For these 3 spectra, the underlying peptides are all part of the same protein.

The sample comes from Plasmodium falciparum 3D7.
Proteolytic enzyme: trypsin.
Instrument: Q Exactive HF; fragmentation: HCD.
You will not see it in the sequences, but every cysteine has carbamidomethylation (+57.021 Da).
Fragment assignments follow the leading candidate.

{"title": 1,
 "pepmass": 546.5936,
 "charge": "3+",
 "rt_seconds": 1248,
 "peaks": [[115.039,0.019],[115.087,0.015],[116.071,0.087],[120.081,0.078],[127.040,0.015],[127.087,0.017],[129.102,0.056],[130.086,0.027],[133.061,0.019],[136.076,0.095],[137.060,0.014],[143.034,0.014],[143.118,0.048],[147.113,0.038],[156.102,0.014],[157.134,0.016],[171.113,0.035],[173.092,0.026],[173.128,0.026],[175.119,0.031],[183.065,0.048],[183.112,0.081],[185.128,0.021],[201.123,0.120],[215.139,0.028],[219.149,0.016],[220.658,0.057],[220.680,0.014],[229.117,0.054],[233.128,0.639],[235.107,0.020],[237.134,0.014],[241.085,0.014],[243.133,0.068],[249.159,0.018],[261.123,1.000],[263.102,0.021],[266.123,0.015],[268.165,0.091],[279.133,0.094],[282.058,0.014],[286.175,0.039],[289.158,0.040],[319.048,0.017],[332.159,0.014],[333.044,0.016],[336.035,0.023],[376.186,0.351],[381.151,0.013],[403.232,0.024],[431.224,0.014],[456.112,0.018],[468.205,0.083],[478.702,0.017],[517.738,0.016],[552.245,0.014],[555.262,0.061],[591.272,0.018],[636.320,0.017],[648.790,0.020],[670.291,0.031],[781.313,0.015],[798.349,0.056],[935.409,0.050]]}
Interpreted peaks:
  175.119 y1
  289.158 y2
  555.262 y4
  670.291 y5
  798.349 y6
  935.409 y7
  468.205 y7^2+
  517.738 y8^2+
  591.272 y9^2+
  648.790 y10^2+
  229.117 b2
  781.313 y6-17
  201.123 a2
  120.081 immonium F
Peptide candidates: {"EVLDFVHQDHENR": 0.99}

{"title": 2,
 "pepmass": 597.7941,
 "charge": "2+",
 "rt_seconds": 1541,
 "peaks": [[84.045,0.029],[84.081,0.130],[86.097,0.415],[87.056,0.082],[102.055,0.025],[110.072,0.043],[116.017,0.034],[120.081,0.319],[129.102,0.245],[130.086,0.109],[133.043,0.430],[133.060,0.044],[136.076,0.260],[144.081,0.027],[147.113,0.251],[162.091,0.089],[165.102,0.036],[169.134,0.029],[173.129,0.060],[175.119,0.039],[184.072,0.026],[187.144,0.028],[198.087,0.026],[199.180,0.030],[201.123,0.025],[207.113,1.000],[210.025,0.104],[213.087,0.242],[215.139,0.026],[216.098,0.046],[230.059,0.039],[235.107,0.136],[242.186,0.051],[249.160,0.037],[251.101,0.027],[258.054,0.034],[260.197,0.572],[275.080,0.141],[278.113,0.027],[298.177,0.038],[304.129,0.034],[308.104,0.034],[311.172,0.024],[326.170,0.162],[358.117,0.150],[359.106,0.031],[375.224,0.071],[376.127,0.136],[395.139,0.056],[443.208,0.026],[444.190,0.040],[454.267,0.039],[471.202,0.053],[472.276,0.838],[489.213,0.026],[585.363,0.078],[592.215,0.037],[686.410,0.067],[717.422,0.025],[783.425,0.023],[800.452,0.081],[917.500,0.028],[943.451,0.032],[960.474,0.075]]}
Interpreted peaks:
  147.113 y1
  260.197 y2
  375.224 y3
  472.276 y4
  585.363 y5
  686.410 y6
  800.452 y7
  960.474 y8
  235.107 b2
  395.139 b3
  129.102 y1-18
  130.086 y1-17
  242.186 y2-18
  454.267 y4-18
  783.425 y7-17
  943.451 y8-17
  592.215 b5-18
  207.113 a2
  187.144 internal TI-28
  198.087 internal NT-18
  213.087 internal PD
  215.139 internal TI
  216.098 internal NT
  275.080 internal CN
  308.104 internal FC
  326.170 internal IPD
  358.117 internal CNT-18
  376.127 internal CNT
  489.213 internal CNTI
  84.081 immonium K-17
  86.097 immonium L/I
  87.056 immonium N
  120.081 immonium F
  133.043 immonium C(cam)
Peptide candidates: {"SFCNTIPDIK": 0.99}

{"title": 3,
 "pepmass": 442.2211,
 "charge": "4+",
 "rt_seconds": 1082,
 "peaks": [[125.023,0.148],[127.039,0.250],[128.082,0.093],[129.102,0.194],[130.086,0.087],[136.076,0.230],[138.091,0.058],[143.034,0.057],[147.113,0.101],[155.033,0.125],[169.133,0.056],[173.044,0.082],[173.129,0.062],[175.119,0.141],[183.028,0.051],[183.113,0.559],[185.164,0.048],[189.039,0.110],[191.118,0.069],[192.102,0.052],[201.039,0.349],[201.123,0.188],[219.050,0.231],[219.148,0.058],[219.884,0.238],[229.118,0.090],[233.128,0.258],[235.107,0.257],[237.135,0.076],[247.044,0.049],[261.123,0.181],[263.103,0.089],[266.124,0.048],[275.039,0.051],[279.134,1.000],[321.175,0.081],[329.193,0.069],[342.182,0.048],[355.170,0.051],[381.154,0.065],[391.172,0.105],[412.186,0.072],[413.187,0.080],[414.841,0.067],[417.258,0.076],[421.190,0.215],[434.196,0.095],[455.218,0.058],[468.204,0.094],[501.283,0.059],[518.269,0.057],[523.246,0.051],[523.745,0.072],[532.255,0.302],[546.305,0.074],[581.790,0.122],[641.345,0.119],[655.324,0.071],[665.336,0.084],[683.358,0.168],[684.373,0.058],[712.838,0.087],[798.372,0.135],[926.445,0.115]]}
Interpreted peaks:
  147.113 y1
  417.258 y3
  546.305 y4
  683.358 y5
  342.182 y5^2+
  926.445 y7
  532.255 y8^2+
  355.170 y8^3+
  581.790 y9^2+
  655.324 y10^2+
  712.838 y11^2+
  229.118 b2
  129.102 y1-18
  130.086 y1-17
  523.246 y8-18^2+
  523.745 y8-17^2+
  201.123 a2
  381.154 internal HQD
Peptide candidates: {"EVLDFVHQDHENRK": 0.99}

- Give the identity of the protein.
  Translocation protein SEC63, putative (PF3D7_1318800, Q8IEC8).

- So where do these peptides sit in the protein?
  EVLDFVHQDHENR (413-425), EVLDFVHQDHENRK (413-426), SFCNTIPDIK (441-450).

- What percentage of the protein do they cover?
  The covered part amounts to 24 of 651 residues (4%).